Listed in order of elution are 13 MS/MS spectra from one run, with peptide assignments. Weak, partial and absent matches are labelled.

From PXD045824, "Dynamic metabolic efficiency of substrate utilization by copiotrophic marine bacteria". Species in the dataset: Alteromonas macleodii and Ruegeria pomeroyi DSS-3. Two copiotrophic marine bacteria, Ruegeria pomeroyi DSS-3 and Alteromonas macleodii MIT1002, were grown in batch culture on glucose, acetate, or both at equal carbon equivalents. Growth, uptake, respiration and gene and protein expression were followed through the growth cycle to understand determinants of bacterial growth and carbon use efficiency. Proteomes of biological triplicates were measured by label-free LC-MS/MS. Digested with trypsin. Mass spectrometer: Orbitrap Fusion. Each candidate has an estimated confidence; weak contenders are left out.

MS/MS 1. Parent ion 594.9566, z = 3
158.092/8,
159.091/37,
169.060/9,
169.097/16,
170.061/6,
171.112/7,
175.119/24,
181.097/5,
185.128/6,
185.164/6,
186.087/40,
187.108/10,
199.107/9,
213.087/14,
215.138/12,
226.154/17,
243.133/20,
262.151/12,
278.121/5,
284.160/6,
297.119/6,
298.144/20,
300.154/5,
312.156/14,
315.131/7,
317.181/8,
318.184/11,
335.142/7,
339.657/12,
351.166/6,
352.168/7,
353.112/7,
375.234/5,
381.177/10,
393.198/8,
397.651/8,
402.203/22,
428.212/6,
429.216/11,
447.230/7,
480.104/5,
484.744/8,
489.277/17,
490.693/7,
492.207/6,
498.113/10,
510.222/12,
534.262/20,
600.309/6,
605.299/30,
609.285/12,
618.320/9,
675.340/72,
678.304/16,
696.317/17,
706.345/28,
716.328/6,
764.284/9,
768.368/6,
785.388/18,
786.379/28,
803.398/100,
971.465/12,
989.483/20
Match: PAEPDVSVGQPTASSNAR (99%)
Molecular formula: C73H119N23O29 | Monoisotopic mass: 1781.8544 Da | Explained intensity: 52% | Source protein: LysM domain/M23/M37 peptidase (SPO2686, Q5LQ10) | Protein's organism: Ruegeria pomeroyi
Identified fragments:
y(1)-NH3	158.09
b(2)	169.10
int PT-CO	171.11
y(1)	175.12
int PT-H2O	181.10
int GQ	186.09
int VS	187.11
int PT	199.11
int PD	213.09
int PDV	312.16
y(8)-H2O(2+)	393.20
y(8)(2+)	402.20
y(4)-H2O	429.22
y(4)	447.23
b(5)-H2O	492.21
b(5)	510.22
y(5)	534.26
y(6)	605.30
b(6)	609.29
b(7)-H2O	678.30
b(7)	696.32
y(7)	706.35
y(8)-H2O	785.39
y(8)-NH3	786.38
y(8)	803.40

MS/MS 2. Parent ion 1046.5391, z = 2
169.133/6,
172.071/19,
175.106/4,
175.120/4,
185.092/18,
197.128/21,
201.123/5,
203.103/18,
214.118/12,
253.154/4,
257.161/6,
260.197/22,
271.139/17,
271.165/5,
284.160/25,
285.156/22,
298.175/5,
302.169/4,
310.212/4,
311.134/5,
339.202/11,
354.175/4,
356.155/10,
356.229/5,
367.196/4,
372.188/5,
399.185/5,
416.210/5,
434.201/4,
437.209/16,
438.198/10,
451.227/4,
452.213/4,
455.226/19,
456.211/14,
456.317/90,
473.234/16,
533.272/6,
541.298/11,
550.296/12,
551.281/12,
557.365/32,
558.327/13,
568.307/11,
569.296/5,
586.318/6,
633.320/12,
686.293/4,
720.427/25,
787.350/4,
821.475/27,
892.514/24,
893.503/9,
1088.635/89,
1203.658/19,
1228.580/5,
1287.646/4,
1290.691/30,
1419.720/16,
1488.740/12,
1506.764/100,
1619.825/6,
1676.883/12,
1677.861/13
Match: TTVNGISESDPVATYTPVIK (99%)
Molecular formula: C92H150N22O33 | Monoisotopic mass: 2091.0736 Da | Explained intensity: 81% | Source protein: NADH-dependent flavin oxidoreductase, Oye family (SPO2615, Q5LQ81) | Protein's organism: Ruegeria pomeroyi
Identified fragments:
int PV-CO	169.13
int NG	172.07
a(2)	175.11
b(2)-H2O	185.09
int PV	197.13
int TV	201.12
b(2)	203.10
int VN	214.12
y(2)	260.20
int VNG	271.14
b(3)-H2O	284.16
int NGI	285.16
int TPV	298.18
b(3)	302.17
int PVI	310.21
int TVNG	372.19
b(4)-NH3	399.19
b(4)	416.21
b(5)-H2O	455.23
b(5)-NH3	456.21
y(4)	456.32
b(5)	473.23
y(5)	557.37
a(6)	558.33
b(6)-H2O	568.31
b(6)-NH3	569.30
b(6)	586.32
int PVATYT	633.32
y(6)	720.43
y(7)	821.48
y(8)	892.51
y(10)	1088.64
y(11)	1203.66
y(12)	1290.69
y(13)	1419.72
y(14)-H2O	1488.74
y(14)	1506.76
y(16)	1676.88

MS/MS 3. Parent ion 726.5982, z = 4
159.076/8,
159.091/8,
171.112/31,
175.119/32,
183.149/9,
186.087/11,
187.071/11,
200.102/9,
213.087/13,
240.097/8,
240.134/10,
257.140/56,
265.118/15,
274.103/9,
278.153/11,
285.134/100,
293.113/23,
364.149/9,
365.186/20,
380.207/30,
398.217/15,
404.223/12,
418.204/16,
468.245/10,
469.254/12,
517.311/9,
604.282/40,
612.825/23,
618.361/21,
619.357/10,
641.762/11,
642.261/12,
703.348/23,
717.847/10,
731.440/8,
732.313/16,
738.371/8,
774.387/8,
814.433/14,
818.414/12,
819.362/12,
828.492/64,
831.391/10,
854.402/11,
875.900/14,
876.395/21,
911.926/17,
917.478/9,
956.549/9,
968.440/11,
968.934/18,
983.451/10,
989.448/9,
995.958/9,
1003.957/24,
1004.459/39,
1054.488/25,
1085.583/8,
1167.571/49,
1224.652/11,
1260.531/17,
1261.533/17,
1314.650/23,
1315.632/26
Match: YEAPAAEVAQADATGDAGEEQPLTLSAAR as its M+1 isotope (90%)
Molecular formula: C122H192N34O48 | Monoisotopic mass: 2901.3628 Da | Explained intensity: 22% | Source protein: NADH:ubiquinone oxidoreductase 41 kD complex I subunit (nuoE, Q5LPR9) | Protein's organism: Ruegeria pomeroyi
Identified fragments:
y(1)	175.12
int APA	240.13
a(2)	265.12
int TGD	274.10
b(2)	293.11
b(3)	364.15
y(4)	404.22
int EQPL	468.25
y(5)	517.31
y(6)	618.36
y(7)	731.44
b(7)	732.31
y(8)	828.49
b(8)	831.39
y(9)	956.55
y(10)	1085.58

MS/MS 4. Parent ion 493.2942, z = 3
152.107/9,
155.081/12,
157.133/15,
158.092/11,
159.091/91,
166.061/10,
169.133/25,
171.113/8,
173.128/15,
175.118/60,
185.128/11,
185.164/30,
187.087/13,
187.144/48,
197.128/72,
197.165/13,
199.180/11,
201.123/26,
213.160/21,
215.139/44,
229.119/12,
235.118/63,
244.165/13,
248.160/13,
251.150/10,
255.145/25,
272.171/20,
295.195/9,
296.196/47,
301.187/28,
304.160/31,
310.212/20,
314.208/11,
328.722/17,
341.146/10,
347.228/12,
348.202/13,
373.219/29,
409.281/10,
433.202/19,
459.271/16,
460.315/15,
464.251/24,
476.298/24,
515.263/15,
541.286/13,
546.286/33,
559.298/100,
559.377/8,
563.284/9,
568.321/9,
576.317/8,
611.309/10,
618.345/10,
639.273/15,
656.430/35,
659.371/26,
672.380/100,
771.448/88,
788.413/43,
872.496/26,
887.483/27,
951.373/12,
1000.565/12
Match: KIPHLVEIIEER as its M+2 isotope (99%)
Molecular formula: C67H114N18O19 | Monoisotopic mass: 1474.8508 Da | Explained intensity: 19% | Source protein: Large ribosomal subunit protein uL30 (rpmD, Q5LW40) | Protein's organism: Ruegeria pomeroyi
Identified fragments:
y(1)-NH3	158.09
y(1)	175.12
b(5)(2+)	295.20
y(2)	304.16
y(3)	433.20
b(4)-NH3	459.27
b(4)	476.30
y(4)	546.29
y(5)	659.37
y(6)	788.41
y(7)	887.48
y(8)	1000.57

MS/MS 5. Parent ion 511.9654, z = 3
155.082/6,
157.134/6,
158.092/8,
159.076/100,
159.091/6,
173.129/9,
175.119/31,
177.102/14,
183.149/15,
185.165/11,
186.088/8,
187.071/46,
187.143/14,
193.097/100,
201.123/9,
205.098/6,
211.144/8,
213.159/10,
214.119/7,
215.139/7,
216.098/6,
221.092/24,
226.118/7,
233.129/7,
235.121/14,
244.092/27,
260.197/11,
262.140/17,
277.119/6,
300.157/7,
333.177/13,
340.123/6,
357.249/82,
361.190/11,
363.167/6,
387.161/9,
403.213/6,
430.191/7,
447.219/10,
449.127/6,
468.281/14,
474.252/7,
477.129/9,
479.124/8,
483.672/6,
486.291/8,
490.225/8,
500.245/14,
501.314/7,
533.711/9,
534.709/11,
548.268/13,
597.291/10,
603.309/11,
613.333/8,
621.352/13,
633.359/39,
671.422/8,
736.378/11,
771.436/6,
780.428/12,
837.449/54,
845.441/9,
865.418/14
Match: KIPHLVEIIEERG as its M+1 isotope (60%)
Identified fragments:
y(3)	361.19
y(4)	490.23
y(5)	603.31
b(6)-NH3	671.42
y(7)	845.44

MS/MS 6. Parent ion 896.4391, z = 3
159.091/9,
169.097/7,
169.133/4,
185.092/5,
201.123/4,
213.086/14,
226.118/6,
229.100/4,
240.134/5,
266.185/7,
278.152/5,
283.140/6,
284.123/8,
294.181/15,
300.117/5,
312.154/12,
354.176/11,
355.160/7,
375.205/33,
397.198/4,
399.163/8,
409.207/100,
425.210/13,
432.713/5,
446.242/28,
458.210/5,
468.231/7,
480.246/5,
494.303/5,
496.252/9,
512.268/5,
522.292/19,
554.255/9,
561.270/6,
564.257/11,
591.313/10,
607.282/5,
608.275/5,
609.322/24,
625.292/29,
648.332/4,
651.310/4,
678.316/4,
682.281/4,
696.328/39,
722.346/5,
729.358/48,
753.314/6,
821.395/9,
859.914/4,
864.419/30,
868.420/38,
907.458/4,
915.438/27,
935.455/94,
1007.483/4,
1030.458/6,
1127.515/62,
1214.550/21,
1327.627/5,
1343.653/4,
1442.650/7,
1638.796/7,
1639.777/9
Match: APQGAAEAPAAP(+15.99)PVDLSPDWPADAPMK as its M+1 isotope (60%); alternatively APQGAAEAPAAPP(+15.99)VDLSPDWPADAPMK as its M+1 isotope (30%)
Positional isomers that this scan does not fully resolve.
Source protein: Pyruvate dehydrogenase E1 component subunit beta (pdhB, Q5LR88) | Protein's organism: Ruegeria pomeroyi
Identified fragments for the first candidate:
immonium W	159.09
b(2)	169.10
int AP(+15.99)	185.09
int LS	201.12
int PD	213.09
int PQ	226.12
int PM	229.10
int APA	240.13
y(2)	278.15
int PQG	283.14
int PAD	284.12
int SPD	300.12
int PVD	312.15
b(4)	354.18
int PADA	355.16
y(3)	375.21
int PDW	399.16
b(5)	425.21
y(4)	446.24
b(6)	496.25
int PVDLS	512.27
int PQGAAE	554.26
y(5)	561.27
y(10)(2+)	564.26
b(7)-H2O	607.28
int PVDLSP	609.32
b(7)	625.29
b(8)-H2O	678.32
int PDWPAD	682.28
b(8)	696.33
y(7)	729.36
b(10)	864.42
a(11)	907.46
y(8)	915.44
b(11)	935.46
y(9)	1030.46
y(10)	1127.52
y(11)	1214.55
y(12)	1327.63
y(13)	1442.65
b(18)-NH3	1639.78

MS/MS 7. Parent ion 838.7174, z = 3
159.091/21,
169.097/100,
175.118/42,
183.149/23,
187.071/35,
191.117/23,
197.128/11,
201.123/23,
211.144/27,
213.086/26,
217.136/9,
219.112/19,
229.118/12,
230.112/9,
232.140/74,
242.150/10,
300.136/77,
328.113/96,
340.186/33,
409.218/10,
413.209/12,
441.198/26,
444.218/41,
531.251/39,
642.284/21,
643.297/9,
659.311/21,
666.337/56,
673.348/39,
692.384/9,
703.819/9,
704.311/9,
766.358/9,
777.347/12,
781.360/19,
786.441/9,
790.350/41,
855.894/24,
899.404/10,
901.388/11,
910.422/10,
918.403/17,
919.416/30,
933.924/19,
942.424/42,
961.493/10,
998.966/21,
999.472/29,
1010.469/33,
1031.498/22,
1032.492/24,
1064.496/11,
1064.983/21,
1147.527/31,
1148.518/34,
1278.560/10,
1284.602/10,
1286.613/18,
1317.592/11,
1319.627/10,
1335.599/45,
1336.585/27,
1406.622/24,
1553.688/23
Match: FAPAMLSSGVFAGMHTQDWAYAR (90%)
Molecular formula: C114H164N30O31S2 | Monoisotopic mass: 2513.1620 Da | Explained intensity: 38% | Source protein: Amidase, hydantoinase/carbamoylase family (SPO1781, Q5LSI7) | Protein's organism: Ruegeria pomeroyi
Identified fragments:
immonium W	159.09
y(1)	175.12
a(2)	191.12
b(2)	219.11
int PAM	300.14
y(3)	409.22
y(5)	666.34
y(12)(2+)	703.82
y(13)(2+)	777.35
y(6)	781.36
y(17)-NH3(2+)	933.92
y(17)(2+)	942.42
y(18)(2+)	998.97
y(18)(2+) 13C	999.47
y(8)	1010.47
y(19)(2+)	1064.50
y(9)	1147.53
y(21)(2+)	1148.52
y(10)	1278.56
y(11)-H2O	1317.59
y(11)	1335.60
y(12)	1406.62
y(13)	1553.69

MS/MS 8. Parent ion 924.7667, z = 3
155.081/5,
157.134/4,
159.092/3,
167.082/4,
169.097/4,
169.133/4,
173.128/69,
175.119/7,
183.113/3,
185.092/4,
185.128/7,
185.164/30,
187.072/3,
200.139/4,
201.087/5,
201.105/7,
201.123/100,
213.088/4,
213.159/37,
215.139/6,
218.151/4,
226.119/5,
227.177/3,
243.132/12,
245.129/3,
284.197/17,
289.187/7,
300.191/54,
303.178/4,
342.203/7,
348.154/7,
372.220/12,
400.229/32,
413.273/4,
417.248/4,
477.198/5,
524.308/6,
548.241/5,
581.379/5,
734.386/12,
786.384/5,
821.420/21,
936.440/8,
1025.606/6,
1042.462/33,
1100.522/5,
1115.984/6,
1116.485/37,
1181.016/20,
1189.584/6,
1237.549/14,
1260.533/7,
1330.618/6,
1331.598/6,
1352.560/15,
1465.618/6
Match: TVVIEFPSYEAALAC(+57.02)YDSPGYQAAK with a sodium ion in place of a proton (+21.982 Da); the site is not settled (90%)
Source protein: DUF1330 domain-containing protein (SPO1310a, V5UZ10) | Protein's organism: Ruegeria pomeroyi
Identified fragments:
int PG	155.08
int AL-CO	157.13
int PS-H2O	167.08
a(2)	173.13
b(2)-H2O	183.11
int PS	185.09
int AL	185.13
int VI-CO	185.16
y(2)-H2O	200.14
int EA	201.09
b(2)	201.12
int VI	213.16
int IE-CO	215.14
y(2)	218.15
int IE	243.13
int FP	245.13
y(3)	289.19
b(3)	300.19
int VIE	342.20
int PSY	348.15
b(4)	413.27
y(4)	417.25
int PSYE	477.20
b(5)-H2O	524.31
y(7)	734.39
y(8)	821.42
y(19)(2+)	1042.46
y(20)(2+)	1115.98
y(12)	1352.56
y(13)	1465.62

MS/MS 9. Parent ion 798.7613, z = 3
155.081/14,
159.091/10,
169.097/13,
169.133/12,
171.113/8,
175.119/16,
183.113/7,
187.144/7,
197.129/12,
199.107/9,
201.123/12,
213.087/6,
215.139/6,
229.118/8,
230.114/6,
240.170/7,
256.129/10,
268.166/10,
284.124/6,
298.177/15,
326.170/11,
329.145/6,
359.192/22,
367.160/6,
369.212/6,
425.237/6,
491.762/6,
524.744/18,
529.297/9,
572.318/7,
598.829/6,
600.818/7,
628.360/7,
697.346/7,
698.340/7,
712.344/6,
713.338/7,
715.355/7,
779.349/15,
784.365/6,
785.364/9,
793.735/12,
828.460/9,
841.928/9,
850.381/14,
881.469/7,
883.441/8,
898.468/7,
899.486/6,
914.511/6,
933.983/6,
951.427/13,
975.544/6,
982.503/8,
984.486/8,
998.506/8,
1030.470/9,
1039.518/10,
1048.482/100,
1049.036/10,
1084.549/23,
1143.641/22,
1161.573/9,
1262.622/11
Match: PVEVQC(+57.02)AVTPGLPAFSIVGLPDK (99%)
Molecular formula: C109H176N26O32S | Monoisotopic mass: 2393.2665 Da | Explained intensity: 26% | Source protein: Uncharacterized protein YifB (comM, Q5LWE0) | Protein's organism: Ruegeria pomeroyi
Identified fragments:
a(2)	169.13
b(2)	197.13
int TPG	256.13
int PGL	268.17
a(3)	298.18
b(3)	326.17
y(3)	359.19
int AVTP	369.21
b(4)	425.24
y(5)	529.30
y(11)(2+)	572.32
y(6)	628.36
b(6)	713.34
b(7)	784.37
b(8)	883.44
y(9)	975.54
b(9)	984.49
y(11)	1143.64

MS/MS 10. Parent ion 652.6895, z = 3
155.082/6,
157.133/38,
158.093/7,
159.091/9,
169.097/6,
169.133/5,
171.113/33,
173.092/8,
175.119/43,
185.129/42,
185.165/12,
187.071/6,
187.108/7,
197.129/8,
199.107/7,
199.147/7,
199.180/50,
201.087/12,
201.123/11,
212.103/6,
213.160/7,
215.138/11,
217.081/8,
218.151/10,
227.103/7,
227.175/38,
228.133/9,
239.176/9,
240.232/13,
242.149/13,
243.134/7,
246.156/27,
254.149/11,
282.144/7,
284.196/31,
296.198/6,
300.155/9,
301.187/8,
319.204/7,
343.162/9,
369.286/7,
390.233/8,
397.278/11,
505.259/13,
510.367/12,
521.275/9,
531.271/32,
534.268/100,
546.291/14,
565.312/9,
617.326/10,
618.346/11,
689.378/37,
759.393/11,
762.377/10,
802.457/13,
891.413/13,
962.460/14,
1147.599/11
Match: LLIGILGNQAAEIDPFDR as its M+1 isotope (75%); alternatively LLIGILGN(+0.98)QAAEIDPFDR (10%)
Either deamidation, or the instrument picked a heavier isotope.
Source protein: Transcriptional regulator RtcR (rtcR, Q5LWU7) | Protein's organism: Ruegeria pomeroyi
Identified fragments for the first candidate:
y(1)-NH3	158.09
y(1)	175.12
a(2)	199.18
b(2)	227.18
int LIG	284.20
a(4)	369.29
b(4)	397.28
b(5)	510.37
y(4)	534.27
y(6)	762.38
y(7)	891.41
y(8)	962.46

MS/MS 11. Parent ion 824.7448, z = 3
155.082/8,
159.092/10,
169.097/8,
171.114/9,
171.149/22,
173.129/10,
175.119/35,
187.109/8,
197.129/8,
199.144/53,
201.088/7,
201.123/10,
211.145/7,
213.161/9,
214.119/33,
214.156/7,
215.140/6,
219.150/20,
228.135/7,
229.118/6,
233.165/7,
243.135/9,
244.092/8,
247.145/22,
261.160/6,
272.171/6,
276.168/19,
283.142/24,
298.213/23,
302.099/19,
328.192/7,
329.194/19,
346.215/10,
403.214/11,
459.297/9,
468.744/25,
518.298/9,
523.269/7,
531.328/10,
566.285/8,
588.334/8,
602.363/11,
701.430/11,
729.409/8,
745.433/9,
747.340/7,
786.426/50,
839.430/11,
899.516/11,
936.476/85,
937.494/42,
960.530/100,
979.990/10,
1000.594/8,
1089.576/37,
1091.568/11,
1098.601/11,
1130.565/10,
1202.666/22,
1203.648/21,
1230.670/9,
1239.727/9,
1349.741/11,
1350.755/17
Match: SIDDAVFDPGGAVEAQLGWTLGPR as its M+1 isotope (90%)
Molecular formula: C110H167N29O36 | Monoisotopic mass: 2470.2129 Da | Explained intensity: 16% | Source protein: Restriction endonuclease BglII (SPO0928, Q5LUX4) | Protein's organism: Ruegeria pomeroyi
Identified fragments:
immonium W	159.09
a(2)	173.13
y(1)	175.12
b(2)	201.12
y(2)	272.17
y(3)	329.19
y(6)	729.41
y(7)	786.43
y(8)	899.52
y(10)	1098.60

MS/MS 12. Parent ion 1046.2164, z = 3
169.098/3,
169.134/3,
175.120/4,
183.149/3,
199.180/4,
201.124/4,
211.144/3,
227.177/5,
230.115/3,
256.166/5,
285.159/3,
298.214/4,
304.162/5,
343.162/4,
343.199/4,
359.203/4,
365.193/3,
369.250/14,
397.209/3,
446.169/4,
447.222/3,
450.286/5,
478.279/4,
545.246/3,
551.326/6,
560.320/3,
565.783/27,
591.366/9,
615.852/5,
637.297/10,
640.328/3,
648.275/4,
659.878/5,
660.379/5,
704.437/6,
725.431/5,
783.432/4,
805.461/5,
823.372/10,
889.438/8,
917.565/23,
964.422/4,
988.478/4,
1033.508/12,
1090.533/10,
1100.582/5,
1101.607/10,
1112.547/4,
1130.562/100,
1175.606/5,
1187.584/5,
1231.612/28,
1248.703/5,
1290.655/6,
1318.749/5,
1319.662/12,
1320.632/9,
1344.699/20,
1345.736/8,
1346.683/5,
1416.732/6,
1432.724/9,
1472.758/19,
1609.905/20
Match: ILNHLLNVTTQAMDVGALTPPLWGFEER as its M+1 isotope (99%)
Molecular formula: C142H223N37O41S | Monoisotopic mass: 3134.6223 Da | Explained intensity: 66% | Source protein: NADH-quinone oxidoreductase subunit D (nuoD, Q5LPR7) | Protein's organism: Ruegeria pomeroyi
Identified fragments:
y(1)	175.12
int PL-CO	183.15
a(2)	199.18
int VT	201.12
int PL	211.14
b(2)	227.18
int TQ	230.12
y(2)	304.16
int DVGA	343.16
int GALT	343.20
int LNH	365.19
int QAMD	446.17
a(4)	450.29
b(4)	478.28
b(10)-H2O(2+)	551.33
b(10)(2+)	560.32
y(9)(2+)	565.78
b(5)	591.37
b(11)-NH3(2+)	615.85
y(5)	637.30
b(12)(2+)	659.88
b(12)(2+) 13C	660.38
b(6)	704.44
y(6)	823.37
b(8)	917.57
y(8)	1033.51
b(21)(2+)	1100.58
y(9)-H2O	1112.55
y(9)	1130.56
y(10)	1231.61
b(12)	1318.75
y(11)	1344.70
b(26)(2+)	1416.73
y(13)	1472.76

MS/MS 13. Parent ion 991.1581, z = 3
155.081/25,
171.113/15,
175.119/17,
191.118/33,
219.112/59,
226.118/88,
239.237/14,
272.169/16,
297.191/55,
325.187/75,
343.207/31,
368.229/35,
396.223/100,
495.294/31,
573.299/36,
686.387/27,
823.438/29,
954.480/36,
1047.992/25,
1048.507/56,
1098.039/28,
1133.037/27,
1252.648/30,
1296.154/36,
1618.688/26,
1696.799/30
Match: AFYPGAVAVLDAVDEAEAQVMHLTEAPR as its M+1 isotope (90%)
Molecular formula: C132H204N34O42S | Monoisotopic mass: 2969.4593 Da | Explained intensity: 68% | Source protein: Transcriptional regulator, LysR family (SPO0870, Q5LV32) | Protein's organism: Ruegeria pomeroyi
Identified fragments:
y(1)	175.12
a(2)	191.12
b(2)	219.11
int PGA	226.12
y(2)	272.17
int PGAV	325.19
y(3)	343.21
int PGAVA	396.22
int PGAVAV	495.29
y(5)	573.30
y(6)	686.39
y(7)	823.44
y(8)	954.48
y(19)(2+)	1047.99
y(11)	1252.65
y(15)	1696.80